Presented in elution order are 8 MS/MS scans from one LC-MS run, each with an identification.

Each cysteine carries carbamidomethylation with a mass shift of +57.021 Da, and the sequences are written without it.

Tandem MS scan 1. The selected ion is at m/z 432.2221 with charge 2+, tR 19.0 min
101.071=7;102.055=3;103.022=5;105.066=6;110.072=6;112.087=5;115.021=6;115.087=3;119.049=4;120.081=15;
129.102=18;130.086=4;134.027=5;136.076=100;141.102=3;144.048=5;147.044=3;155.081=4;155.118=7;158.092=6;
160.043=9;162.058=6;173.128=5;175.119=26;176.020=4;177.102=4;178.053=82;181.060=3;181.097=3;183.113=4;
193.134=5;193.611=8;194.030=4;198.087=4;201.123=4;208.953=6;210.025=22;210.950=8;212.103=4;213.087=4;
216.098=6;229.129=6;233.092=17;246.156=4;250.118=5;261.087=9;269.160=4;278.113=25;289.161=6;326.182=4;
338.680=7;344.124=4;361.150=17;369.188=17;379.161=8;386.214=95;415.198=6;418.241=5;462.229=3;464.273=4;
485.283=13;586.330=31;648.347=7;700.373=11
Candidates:
1. YNTVPGGR (prob. 99%)
Modified residues: none | Monoisotopic mass: 862.4297 Da | Order taken from the database: none
What each peak is:
mz,ion
175.119,y1+
289.161,y3+
386.214,y4+
193.611,y4++
485.283,y5+
586.330,y6+
700.373,y7+
278.113,b2+
379.161,b3+
158.092,y1-NH3+
369.188,y4-NH3+
261.087,b2-NH3+
361.150,b3-H2O+
250.118,a2+
155.081,int. PG
173.128,int. TV-CO
183.113,int. TV-H2O
198.087,int. NT-H2O
201.123,int. TV
212.103,int. PGG
216.098,int. NT
112.087,imm(R-NH3)
136.076,imm(Y)

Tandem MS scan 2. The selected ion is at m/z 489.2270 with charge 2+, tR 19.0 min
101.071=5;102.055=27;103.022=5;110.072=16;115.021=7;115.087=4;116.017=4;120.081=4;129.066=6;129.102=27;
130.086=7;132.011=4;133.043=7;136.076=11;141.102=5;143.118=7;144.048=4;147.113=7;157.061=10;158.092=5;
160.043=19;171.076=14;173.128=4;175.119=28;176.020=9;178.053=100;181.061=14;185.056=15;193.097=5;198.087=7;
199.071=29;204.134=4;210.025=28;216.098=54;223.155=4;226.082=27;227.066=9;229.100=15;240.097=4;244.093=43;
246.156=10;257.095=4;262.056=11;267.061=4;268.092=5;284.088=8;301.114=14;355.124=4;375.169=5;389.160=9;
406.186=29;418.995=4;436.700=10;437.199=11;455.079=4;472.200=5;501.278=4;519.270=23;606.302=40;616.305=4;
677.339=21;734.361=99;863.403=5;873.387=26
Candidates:
1. NEGASLCAR (prob. 99%)
Modified residues: only the fixed ones | Monoisotopic mass: 976.4396 Da | Order taken from the database: none
What each peak is:
mz,ion
175.119,y1+
246.156,y2+
406.186,y3+
519.270,y4+
606.302,y5+
677.339,y6+
734.361,y7+
863.403,y8+
244.093,b2+
301.114,b3+
158.092,y1-NH3+
389.160,y3-NH3+
226.082,b2-H2O+
227.066,b2-NH3+
284.088,b3-NH3+
355.124,b4-NH3+
216.098,a2+
101.071,int. GA-CO
129.066,int. GA
102.055,imm(E)
133.043,imm(C(cam))

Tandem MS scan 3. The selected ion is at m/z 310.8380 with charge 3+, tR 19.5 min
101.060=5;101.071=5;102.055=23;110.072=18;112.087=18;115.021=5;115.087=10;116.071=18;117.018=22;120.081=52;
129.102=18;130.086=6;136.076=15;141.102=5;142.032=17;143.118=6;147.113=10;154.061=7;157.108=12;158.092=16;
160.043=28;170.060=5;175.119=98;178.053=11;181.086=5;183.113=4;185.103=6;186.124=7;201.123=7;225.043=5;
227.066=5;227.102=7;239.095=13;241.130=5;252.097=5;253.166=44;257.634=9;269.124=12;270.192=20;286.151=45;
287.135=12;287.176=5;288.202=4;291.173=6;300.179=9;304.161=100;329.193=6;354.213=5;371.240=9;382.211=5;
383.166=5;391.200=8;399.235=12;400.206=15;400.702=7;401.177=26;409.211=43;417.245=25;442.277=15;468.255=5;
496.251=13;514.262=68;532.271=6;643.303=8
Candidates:
1. LREDLER (prob. 90%)
Modified residues: none | Monoisotopic mass: 929.4930 Da | Order taken from the database: none
What each peak is:
mz,ion
175.119,y1+
304.161,y2+
417.245,y3+
532.271,y4+
409.211,y6++
270.192,b2+
399.235,b3+
514.262,b4+
257.634,b4++
157.108,y1-H2O+
158.092,y1-NH3+
286.151,y2-H2O+
287.135,y2-NH3+
643.303,y5-H2O+
400.206,y6-H2O++
400.702,y6-NH3++
253.166,b2-NH3+
382.211,b3-NH3+
496.251,b4-H2O+
371.240,a3+
383.166,int. RED-H2O
401.177,int. RED
102.055,imm(E)
112.087,imm(R-NH3)

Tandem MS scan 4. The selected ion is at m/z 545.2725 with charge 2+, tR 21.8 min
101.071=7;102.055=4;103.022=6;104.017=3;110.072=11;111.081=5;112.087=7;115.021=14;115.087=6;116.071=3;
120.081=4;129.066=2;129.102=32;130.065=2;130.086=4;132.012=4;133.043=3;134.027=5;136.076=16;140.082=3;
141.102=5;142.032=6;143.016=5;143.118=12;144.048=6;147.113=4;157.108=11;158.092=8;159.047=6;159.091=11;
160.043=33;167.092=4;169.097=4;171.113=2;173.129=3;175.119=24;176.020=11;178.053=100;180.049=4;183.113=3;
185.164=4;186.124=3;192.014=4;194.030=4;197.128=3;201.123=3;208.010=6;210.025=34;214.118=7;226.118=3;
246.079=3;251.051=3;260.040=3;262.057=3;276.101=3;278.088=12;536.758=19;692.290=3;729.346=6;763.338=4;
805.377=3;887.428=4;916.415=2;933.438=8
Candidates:
1. RQICGGGWR (prob. 99%)
Modified residues: only the fixed ones | Monoisotopic mass: 1088.5298 Da | Order taken from the database: C4-G7
What each peak is:
mz,ion
175.119,y1+
692.290,y6+
805.377,y7+
933.438,y8+
729.346,b7+
157.108,y1-H2O+
158.092,y1-NH3+
916.415,y8-NH3+
536.758,parent-NH3++
101.071,imm(Q)
112.087,imm(R-NH3)
133.043,imm(C(cam))
159.091,imm(W)

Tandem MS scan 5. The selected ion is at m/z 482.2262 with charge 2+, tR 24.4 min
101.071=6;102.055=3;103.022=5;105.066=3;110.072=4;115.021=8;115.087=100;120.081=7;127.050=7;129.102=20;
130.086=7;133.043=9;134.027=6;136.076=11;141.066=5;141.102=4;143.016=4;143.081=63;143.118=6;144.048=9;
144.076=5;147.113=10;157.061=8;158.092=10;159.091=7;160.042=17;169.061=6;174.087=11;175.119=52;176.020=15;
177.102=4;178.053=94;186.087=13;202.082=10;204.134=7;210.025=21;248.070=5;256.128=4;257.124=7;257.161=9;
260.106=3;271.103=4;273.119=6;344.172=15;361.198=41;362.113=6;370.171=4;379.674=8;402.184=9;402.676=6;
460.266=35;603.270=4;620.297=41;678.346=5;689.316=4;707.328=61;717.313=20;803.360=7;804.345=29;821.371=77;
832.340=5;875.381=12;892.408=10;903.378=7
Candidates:
1. AANSCVWR (prob. 99%)
Modified residues: only the fixed ones | Monoisotopic mass: 962.4392 Da | Order taken from the database: none
What each peak is:
mz,ion
175.119,y1+
361.198,y2+
460.266,y3+
620.297,y4+
707.328,y5+
821.371,y6+
892.408,y7+
143.081,b2+
257.124,b3+
158.092,y1-NH3+
344.172,y2-NH3+
603.270,y4-NH3+
689.316,y5-H2O+
803.360,y6-H2O+
804.345,y6-NH3+
402.184,y6-H2O++
402.676,y6-NH3++
875.381,y7-NH3+
115.087,a2+
174.087,int. NS-CO
186.087,int. AN
202.082,int. NS
248.070,int. SC
260.106,int. CV
273.119,int. ANS
362.113,int. NSC
133.043,imm(C(cam))
159.091,imm(W)

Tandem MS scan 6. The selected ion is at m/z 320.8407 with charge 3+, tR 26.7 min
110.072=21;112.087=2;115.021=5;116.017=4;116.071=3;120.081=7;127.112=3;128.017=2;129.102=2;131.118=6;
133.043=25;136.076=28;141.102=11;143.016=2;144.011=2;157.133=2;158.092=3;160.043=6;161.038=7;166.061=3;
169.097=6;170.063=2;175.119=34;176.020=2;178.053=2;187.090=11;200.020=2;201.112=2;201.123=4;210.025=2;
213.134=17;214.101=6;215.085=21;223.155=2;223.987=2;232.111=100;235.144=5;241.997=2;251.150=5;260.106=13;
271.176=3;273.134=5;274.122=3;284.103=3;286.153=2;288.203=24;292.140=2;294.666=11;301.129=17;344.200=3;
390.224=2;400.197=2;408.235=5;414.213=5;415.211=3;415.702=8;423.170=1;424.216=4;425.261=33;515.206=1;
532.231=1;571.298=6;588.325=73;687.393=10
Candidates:
1. ICVYHLR (prob. 99%)
Modified residues: only the fixed ones | Monoisotopic mass: 959.5011 Da | Order taken from the database: none
What each peak is:
mz,ion
175.119,y1+
288.203,y2+
425.261,y3+
213.134,y3++
588.325,y4+
294.666,y4++
687.393,y5+
344.200,y5++
424.216,y6++
274.122,b2+
158.092,y1-NH3+
271.176,y2-NH3+
408.235,y3-NH3+
571.298,y4-NH3+
286.153,y4-NH3++
415.702,y6-NH3++
223.155,int. HL-CO
232.111,int. CV-CO
251.150,int. HL
260.106,int. CV
273.134,int. YH-CO
301.129,int. YH
400.197,int. VYH
414.213,int. YHL
423.170,int. CVY
110.072,imm(H)
112.087,imm(R-NH3)
133.043,imm(C(cam))
136.076,imm(Y)

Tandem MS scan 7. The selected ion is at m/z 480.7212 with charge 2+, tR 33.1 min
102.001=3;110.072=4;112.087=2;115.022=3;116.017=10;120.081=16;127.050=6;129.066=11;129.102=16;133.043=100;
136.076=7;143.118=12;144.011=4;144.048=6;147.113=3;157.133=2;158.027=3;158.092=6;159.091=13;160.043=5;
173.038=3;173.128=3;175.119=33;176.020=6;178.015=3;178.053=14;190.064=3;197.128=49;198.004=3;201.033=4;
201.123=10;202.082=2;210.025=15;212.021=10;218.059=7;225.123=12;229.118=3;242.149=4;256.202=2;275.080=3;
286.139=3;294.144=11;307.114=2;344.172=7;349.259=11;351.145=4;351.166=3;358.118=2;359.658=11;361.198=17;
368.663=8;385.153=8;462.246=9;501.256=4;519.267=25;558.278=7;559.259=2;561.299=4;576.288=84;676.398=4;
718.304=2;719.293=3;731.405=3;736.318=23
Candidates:
1. [Gln->pyro-Glu]-QICGGTWR (prob. 99%)
Modified residues: cyclisation to pyroglutamate on the N-terminus | Monoisotopic mass: 959.4283 Da | Order taken from the database: Q1-I2
What each peak is:
mz,ion
175.119,y1+
361.198,y2+
462.246,y3+
519.267,y4+
576.288,y5+
736.318,y6+
368.663,y6++
225.123,b2+
385.153,b3+
158.092,y1-NH3+
344.172,y2-NH3+
501.256,y4-H2O+
558.278,y5-H2O+
559.259,y5-NH3+
718.304,y6-H2O+
719.293,y6-NH3+
359.658,y6-H2O++
197.128,a2+
190.064,int. CG-CO
218.059,int. CG
275.080,int. CGG
112.087,imm(R-NH3)
133.043,imm(C(cam))
159.091,imm(W)

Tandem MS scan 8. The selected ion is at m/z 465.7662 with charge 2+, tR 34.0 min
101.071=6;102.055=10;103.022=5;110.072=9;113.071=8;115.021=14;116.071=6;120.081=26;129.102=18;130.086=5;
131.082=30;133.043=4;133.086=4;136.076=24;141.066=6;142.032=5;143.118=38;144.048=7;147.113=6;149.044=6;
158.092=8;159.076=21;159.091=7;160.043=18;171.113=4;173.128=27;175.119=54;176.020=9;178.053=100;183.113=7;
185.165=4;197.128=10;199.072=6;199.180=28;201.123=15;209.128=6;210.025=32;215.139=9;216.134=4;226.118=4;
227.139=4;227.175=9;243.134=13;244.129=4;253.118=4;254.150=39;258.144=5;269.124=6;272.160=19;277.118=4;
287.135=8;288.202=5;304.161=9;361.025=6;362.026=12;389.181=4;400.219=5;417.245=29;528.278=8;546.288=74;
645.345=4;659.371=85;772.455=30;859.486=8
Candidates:
1. ASLLELER (prob. 99%)
Modified residues: none | Monoisotopic mass: 929.5182 Da | Order taken from the database: none
What each peak is:
mz,ion
175.119,y1+
304.161,y2+
417.245,y3+
546.288,y4+
659.371,y5+
772.455,y6+
859.486,y7+
159.076,b2+
272.160,b3+
158.092,y1-NH3+
287.135,y2-NH3+
400.219,y3-NH3+
528.278,y4-H2O+
141.066,b2-H2O+
254.150,b3-H2O+
131.082,a2+
173.128,int. SL-CO
183.113,int. SL-H2O
199.180,int. LL-CO
201.123,int. SL
215.139,int. LE-CO
227.175,int. LL
243.134,int. LE
102.055,imm(E)

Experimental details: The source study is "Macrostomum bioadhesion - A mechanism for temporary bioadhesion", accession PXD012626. The biological source of the sample is Macrostomum lignano. Experimental condition: strain: DV1; material: adhesive footprints. Protease: trypsin. The spectra come from Q Exactive, and fragmentation was by HCD.